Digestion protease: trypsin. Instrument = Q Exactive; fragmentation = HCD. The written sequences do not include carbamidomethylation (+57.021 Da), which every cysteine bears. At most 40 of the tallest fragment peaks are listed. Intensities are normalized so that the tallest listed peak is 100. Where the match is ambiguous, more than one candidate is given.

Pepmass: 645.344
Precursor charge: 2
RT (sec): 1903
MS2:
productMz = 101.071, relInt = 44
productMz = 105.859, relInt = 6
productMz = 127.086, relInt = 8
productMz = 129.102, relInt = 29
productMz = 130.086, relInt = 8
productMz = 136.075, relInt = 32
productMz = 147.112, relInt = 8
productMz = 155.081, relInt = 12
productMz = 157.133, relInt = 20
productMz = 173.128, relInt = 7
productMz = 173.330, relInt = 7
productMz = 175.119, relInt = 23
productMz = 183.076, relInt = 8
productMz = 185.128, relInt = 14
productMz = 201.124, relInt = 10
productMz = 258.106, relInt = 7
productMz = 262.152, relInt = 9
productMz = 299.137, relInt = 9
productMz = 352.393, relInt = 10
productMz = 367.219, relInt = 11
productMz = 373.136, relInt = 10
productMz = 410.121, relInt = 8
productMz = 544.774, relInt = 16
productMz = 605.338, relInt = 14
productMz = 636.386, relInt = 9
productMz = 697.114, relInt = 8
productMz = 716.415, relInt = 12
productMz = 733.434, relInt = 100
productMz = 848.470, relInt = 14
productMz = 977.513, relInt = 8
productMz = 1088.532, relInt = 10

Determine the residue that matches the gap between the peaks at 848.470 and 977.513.
Peak-to-peak difference 129.043; matches glutamate (E), residue mass 129.043.

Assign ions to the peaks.
| m/z | ion |
|---|---|
| 101.071 | imm Q |
| 129.102 | y1-H2O |
| 130.086 | y1-NH3 |
| 147.112 | y1 |
| 157.133 | a2 |
| 185.128 | b2 |
| 367.219 | y6²⁺ |
| 373.136 | QED internal |
| 544.774 | y9-NH3²⁺ |
| 636.386 | y5 |
| 716.415 | y6-NH3 |
| 733.434 | y6 |
| 848.470 | y7 |
| 977.513 | y8 |
| 1088.532 | y9-NH3 |

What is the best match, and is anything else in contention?
LAQEDPSFRVK
Estimated probability: 0.99

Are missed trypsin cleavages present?
1 (after R9).

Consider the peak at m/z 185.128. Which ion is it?
m/z 185.128 is assigned as b2, that is, the first 2 residues (LA), charge 1+.